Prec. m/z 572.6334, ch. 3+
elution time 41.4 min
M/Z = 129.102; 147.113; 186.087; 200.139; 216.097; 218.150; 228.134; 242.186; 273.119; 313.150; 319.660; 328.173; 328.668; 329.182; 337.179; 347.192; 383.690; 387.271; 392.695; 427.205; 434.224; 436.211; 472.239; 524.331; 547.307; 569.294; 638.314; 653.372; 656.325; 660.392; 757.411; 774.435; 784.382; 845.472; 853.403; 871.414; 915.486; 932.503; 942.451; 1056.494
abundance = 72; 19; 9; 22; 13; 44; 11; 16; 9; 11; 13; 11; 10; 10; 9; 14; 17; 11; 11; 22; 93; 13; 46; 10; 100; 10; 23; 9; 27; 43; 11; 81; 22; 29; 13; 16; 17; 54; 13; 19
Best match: LKDDPSQSANLLSEAK, 99%
Formula: C72H122N20O28 | Share of listed intensity explained: 93% | Cleavages seen: 13 of 15 | Residues whose order the peaks leave open: L1-K2
Peak assignments: 147.113 [y1] | 218.150 [y2] | 347.192 [y3] | 434.224 [y4] | 547.307 [y5] | 660.392 [y6] | 774.435 [y7] | 845.472 [y8] | 932.503 [y9] | 242.186 [b2] | 472.239 [b4] | 569.294 [b5] | 656.325 [b6] | 328.668 [b6^2+] | 784.382 [b7] | 392.695 [b7^2+] | 871.414 [b8] | 436.211 [b8^2+] | 942.451 [b9] | 1056.494 [b10] | 129.102 [y1-18] | 200.139 [y2-18] | 329.182 [y3-18] | 757.411 [y7-17] | 638.314 [b6-18] | 319.660 [b6-18^2+] | 383.690 [b7-18^2+] | 853.403 [b8-18] | 427.205 [b8-18^2+] | 186.087 [AN internal] | 216.097 [SQ internal] | 228.134 [NL internal] | 273.119 [SAN internal] | 313.150 [PSQ internal]

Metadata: For digestion, trypsin was used. Ions fragmented via HCD.